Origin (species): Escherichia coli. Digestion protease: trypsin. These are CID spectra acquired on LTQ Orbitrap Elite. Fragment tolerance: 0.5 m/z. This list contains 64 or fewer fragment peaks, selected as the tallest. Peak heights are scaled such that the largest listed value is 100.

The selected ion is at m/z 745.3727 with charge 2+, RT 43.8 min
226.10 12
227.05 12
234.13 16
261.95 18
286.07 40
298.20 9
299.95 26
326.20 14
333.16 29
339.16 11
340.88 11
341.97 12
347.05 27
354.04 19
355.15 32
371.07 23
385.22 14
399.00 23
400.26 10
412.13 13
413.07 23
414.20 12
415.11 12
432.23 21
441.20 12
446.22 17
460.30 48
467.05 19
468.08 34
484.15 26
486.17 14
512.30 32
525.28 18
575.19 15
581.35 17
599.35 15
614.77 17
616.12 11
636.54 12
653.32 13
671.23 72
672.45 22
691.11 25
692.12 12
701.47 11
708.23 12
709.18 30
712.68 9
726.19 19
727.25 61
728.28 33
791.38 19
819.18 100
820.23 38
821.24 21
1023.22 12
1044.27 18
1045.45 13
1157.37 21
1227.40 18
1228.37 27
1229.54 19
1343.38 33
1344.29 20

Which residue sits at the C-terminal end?
Lysine [K].

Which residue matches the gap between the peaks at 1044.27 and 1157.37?
Difference 113.10, in line with leucine or isoleucine (L/I) (residue mass 113.08).

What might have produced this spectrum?
RTGNMMQPQLADK (99%)

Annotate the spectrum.
261.95 = y2 | 333.16 = y3 | 400.26 = y7++ | 412.13 = b4-NH3 | 446.22 = y4 | 614.77 = b11++ | 671.23 = y6 | 691.11 = b6 | 692.12 = b6 iso1 | 819.18 = b7 | 820.23 = b7 iso1 | 1044.27 = b9 | 1045.45 = b9 iso1 | 1157.37 = b10 | 1228.37 = b11 | 1229.54 = b11 iso1 | 1343.38 = b12 | 1344.29 = b12 iso1

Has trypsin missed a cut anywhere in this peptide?
Missed cleavages: 1; C-terminal to R1.

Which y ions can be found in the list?
y2, y3, y4, y6 and y7.